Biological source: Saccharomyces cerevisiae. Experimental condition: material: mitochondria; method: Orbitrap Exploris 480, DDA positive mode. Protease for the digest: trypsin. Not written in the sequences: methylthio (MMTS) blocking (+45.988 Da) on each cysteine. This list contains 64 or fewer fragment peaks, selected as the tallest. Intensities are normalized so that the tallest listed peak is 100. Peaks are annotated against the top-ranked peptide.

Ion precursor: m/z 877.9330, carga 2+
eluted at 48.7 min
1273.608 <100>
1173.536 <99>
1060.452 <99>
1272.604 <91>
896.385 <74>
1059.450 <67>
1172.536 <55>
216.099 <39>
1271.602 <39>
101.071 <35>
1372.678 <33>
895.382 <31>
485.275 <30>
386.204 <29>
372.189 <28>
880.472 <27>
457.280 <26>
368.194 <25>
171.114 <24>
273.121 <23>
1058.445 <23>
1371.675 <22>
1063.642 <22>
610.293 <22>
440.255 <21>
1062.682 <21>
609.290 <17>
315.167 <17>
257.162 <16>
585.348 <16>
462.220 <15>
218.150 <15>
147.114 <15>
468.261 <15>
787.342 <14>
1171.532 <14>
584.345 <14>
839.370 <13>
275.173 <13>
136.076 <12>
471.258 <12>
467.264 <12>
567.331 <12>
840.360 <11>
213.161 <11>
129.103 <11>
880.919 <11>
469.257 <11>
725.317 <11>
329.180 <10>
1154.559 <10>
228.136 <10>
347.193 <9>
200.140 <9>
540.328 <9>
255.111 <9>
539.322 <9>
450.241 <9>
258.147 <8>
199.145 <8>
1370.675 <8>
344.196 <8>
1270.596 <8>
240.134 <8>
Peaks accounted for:
101.071,Q immonium
895.382,y(8)
485.275,b(5)
386.204,b(4)
372.189,internal-GSQV
457.280,a(5)
368.194,b(4)-H2O
171.114,b(2)
273.121,internal-GSQ
1058.445,y(9)
609.290,y(5)
315.167,internal-SQV
462.220,y(4)
218.150,y(2)
147.114,y(1)
1171.532,y(10)
584.345,b(6)
136.076,Y immonium
467.264,b(5)-H2O
129.103,y(1)-H2O
329.180,y(3)-H2O
347.193,y(3)
200.140,y(2)-H2O
255.111,internal-GSQ-H2O
258.147,b(3)
1270.596,y(11)
240.134,b(3)-H2O
ID: LGSQVVLYGNDFDEAK
Estimated confidence: confident
Also possible: none in contention
Calculated monoisotopic mass: 1753.8523 Da
Bond coverage: 12 of 15
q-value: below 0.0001
Source protein: Threonine dehydratase, mitochondrial (ILV1, P00927)
Protein positions: 171-186
Measured neutral mass: 1753.851 Da